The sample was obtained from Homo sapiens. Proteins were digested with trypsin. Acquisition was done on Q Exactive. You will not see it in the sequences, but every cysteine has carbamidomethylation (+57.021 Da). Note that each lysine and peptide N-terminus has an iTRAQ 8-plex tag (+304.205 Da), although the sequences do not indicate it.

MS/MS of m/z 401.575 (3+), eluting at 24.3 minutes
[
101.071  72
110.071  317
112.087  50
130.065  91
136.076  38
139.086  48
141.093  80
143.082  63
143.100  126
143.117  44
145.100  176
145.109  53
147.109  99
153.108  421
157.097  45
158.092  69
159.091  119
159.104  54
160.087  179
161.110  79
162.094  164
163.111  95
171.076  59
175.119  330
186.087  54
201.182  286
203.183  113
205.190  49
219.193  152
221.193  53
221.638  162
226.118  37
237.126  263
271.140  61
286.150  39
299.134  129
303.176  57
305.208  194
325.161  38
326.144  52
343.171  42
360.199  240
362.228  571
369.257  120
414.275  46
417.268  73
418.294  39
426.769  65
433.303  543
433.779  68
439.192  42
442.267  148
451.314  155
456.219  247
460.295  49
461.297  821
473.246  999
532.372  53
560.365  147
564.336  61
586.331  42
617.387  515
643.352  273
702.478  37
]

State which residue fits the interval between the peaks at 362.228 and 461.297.
The two peaks differ by 99.069; this matches valine (V), residue mass 99.068.

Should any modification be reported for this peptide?
Yes. Present: oxidation on P6.

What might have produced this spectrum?
GVVGLP(ox)GQR (prob. 90%)

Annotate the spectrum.
Q immonium 101.071, R-NH3 immonium 112.087, int. P(ox)G-CO 143.082, int. VG 157.097, y1-NH3 158.092, int. P(ox)G 171.076, y1 175.119, int. GQ 186.087, y4++ 237.126, y2-NH3 286.150, int. P(ox)GQ 299.134, y2 303.176, y3-NH3 343.171, y3 360.199, b1 362.228, a2 433.303, y4-NH3 456.219, b2 461.297, y4 473.246, a3 532.372, b3 560.365, y5 586.331, b4 617.387, y6 643.352

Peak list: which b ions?
b1, b2, b3 and b4.